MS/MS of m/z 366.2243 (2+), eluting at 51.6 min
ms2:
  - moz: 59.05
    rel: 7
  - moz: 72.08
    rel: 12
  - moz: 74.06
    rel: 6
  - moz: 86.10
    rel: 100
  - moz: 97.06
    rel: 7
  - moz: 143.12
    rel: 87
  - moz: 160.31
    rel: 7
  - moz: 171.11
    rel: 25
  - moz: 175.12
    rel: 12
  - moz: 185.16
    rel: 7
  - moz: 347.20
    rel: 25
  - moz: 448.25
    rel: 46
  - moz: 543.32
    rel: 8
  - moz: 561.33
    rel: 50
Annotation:
175.12	y1
347.20	y3
448.25	y4
561.33	y5
171.11	b2
543.32	y5-H2O
143.12	a2
74.06	imm. T
86.10	imm. L/I
Peptide: GILTTAR [almost certain]
PTMs: none | Calculated mass: 730.4337 Da | Mass error: +0.4 ppm | Explained intensity: 90% | Backbone bonds with an ion: 4 of 6 | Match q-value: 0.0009 | Source protein: Fatty acid synthase subunit alpha (FAS2, P19097) | Residues: 1424-1430 | Organism: Saccharomyces cerevisiae

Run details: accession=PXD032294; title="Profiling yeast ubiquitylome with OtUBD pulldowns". Origin (species): Saccharomyces cerevisiae. Sample conditions: material: whole cell lysate, affinity pulldown eluate; medium: YPD; time: mid-exponential phase. Proteins were digested with trypsin. Run on Q Exactive.